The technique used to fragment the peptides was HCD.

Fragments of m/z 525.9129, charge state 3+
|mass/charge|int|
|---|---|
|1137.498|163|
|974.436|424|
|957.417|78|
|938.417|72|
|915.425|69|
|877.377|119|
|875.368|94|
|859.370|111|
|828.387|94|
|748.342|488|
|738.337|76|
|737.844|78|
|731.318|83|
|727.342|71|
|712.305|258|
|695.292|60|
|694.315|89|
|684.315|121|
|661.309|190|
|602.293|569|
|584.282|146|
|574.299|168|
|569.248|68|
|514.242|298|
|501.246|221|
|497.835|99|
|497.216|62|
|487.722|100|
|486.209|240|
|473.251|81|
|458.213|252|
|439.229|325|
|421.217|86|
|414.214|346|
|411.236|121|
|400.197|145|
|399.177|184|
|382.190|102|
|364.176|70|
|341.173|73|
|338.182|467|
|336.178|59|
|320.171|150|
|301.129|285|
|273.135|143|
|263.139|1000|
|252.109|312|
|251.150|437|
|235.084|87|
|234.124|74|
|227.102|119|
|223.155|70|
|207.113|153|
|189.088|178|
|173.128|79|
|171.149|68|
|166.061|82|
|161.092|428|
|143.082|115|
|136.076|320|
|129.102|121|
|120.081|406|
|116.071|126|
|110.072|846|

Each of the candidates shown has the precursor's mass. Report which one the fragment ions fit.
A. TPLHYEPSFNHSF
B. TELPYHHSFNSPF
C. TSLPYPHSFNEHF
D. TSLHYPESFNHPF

Selected: D, TSLHYPESFNHPF. A count of matched b and y ions gives 1 for A, 2 for B, 3 for C and 17 for D.

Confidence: 0.99
Ions assigned: H immonium = 110.072 | F immonium = 120.081 | Y immonium = 136.076 | a2 = 161.092 | b2 = 189.088 | internal LH-CO = 223.155 | internal PE = 227.102 | internal LH = 251.150 | internal NH = 252.109 | y2 = 263.139 | internal HY-CO = 273.135 | internal HY = 301.129 | internal SLH-H2O = 320.171 | internal SLH = 338.182 | b6-H2O++ = 341.173 | internal FNH = 399.177 | y3 = 400.197 | a4 = 411.236 | internal LHY = 414.214 | b4-H2O = 421.217 | b4 = 439.229 | b8++ = 458.213 | internal SFNH = 486.209 | y8++ = 487.722 | y4-NH3 = 497.216 | internal SLHY = 501.246 | y4 = 514.242 | y9++ = 569.248 | a5 = 574.299 | b5-H2O = 584.282 | b5 = 602.293 | y5 = 661.309 | internal PESFNH = 712.305 | y6-NH3 = 731.318 | y12++ = 737.844 | y6 = 748.342 | b7 = 828.387 | y7-H2O = 859.370 | y7 = 877.377 | b8 = 915.425 | y8-NH3 = 957.417 | y8 = 974.436 | y9 = 1137.498